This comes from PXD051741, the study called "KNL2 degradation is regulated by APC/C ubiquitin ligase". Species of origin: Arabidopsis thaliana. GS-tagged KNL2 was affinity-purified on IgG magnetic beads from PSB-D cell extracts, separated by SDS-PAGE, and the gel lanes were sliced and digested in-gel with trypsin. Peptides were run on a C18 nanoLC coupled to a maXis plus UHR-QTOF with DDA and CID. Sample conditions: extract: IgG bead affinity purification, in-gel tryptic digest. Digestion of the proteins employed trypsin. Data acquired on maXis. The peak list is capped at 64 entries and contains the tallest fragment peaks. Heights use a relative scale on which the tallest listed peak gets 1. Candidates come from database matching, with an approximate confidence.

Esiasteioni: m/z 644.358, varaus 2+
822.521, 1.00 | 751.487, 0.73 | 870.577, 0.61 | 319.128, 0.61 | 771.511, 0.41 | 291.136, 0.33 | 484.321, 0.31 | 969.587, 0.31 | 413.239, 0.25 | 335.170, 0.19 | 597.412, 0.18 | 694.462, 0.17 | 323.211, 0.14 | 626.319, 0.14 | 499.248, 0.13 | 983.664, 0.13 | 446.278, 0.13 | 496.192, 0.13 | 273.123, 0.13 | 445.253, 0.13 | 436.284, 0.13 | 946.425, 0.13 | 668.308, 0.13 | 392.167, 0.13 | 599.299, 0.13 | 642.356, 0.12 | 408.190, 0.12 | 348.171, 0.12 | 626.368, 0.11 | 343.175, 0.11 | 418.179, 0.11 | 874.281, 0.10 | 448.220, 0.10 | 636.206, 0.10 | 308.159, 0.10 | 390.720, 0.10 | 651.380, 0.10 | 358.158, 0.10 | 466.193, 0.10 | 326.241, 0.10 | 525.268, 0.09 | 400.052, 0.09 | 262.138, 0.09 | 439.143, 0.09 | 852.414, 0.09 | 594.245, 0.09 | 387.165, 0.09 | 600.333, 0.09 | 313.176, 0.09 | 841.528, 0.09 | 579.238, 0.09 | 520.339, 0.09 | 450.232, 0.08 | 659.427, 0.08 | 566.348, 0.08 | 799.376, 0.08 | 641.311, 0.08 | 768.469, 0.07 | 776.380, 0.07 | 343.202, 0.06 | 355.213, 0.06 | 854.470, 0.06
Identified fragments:
y4: 484.321
y5 +L: 597.412
y6 +P: 694.462
y7 +G: 751.487
y8 +A: 822.521
y9 +F: 969.587
b2 +[Delta:H(2)C(2)]-EY: 319.128
b3 +F: 466.193
b5 +AG: 594.245
a2: 291.136
Candidate: [Delta:H(2)C(2)]-EYFAGPLPLVR - fairly high, 90%
PTMs: an acetaldehyde adduct on the N-terminus | Matched intensity: 38% | Measured neutral mass: 1286.701 Da